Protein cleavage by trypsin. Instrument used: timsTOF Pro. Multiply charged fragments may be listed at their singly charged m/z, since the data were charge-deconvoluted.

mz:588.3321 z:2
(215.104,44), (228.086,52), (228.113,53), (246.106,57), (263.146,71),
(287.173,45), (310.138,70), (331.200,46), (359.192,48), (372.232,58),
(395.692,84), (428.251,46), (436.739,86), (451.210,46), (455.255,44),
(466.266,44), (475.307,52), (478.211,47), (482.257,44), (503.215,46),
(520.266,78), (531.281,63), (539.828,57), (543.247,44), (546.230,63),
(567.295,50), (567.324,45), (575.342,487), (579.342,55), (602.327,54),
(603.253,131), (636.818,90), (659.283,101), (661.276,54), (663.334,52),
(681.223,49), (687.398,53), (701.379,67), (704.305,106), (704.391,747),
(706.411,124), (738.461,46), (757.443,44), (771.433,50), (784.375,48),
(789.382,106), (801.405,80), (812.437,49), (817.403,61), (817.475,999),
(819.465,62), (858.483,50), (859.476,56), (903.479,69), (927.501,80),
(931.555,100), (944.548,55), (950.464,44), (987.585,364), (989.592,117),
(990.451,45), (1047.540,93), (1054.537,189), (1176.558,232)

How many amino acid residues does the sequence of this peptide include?
Number of residues: 11.

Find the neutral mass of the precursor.
Evaluating 2 × (m/z − 1.00728) gives 1174.650 Da.

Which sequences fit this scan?
STGILETVSIR
Posterior probability: 0.99
Lower-ranked matches: none

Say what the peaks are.
575.34 [y5]; 704.39 [y6]; 817.48 [y7]; 987.59 [y9]; 246.11 [b3]; 359.19 [b4]

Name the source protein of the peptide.
Myosin-IIIb (Myo3b, Q1EG27), residues 967 to 977.

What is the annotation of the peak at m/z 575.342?
It is y5 at m/z 575.342: the last 5 residues (TVSIR), charge 1+.

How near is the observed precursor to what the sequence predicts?
-5.2 ppm, based on a calculated m/z of 588.3352.

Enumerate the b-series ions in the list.
b3 and b4.